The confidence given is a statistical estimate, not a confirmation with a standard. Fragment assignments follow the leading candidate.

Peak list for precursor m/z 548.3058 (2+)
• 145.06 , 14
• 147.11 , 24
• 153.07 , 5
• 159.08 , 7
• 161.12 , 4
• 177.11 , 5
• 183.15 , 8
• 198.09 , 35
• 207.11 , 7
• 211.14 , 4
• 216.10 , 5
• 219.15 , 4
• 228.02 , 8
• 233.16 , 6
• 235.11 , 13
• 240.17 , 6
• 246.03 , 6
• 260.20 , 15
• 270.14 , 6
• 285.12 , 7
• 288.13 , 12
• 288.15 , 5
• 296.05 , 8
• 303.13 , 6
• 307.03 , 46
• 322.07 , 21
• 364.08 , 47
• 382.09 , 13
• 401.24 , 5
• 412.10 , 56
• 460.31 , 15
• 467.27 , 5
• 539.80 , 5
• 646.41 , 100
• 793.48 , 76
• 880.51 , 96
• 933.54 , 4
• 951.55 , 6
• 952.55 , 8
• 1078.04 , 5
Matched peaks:
145.06,b2
147.11,y1
159.08,internal-SA
198.09,b3-H2O
207.11,internal-SF-CO
216.10,b3
235.11,internal-SF
260.20,y2
270.14,internal-SSL-H2O
285.12,b4-H2O
288.15,internal-SSL
303.13,b4
401.24,internal-SSLL
460.31,y4
467.27,y9-H2O++
646.41,y6
793.48,y7
880.51,y8
933.54,y9-H2O
951.55,y9
Suggested sequence: GSASFVSSLLK, probability 99%
Precursor error: -0.1 ppm | From protein: CDKN2A-interacting protein (Cdkn2aip, Q8BI72) | Protein positions: 233-243 | Species: Mus musculus | Order taken from the database: G1-S2, V6-S7, S8-L9

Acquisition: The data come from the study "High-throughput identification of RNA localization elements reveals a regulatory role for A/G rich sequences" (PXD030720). Sample source (organism): Mus musculus. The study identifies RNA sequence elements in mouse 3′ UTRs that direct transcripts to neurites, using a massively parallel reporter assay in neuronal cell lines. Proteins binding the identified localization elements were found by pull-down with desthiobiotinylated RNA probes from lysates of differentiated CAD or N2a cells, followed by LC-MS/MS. Recorded for this sample: material: RNA pull-down eluate from differentiated neuronal cell lysate; extract: desthiobiotinylated RNA affinity purification. Cleaved with trypsin. The experiment used Q Exactive HF as its mass spectrometer. The peak lists were processed by MaxQuant, which moves fragments of known charge to their 1+ m/z.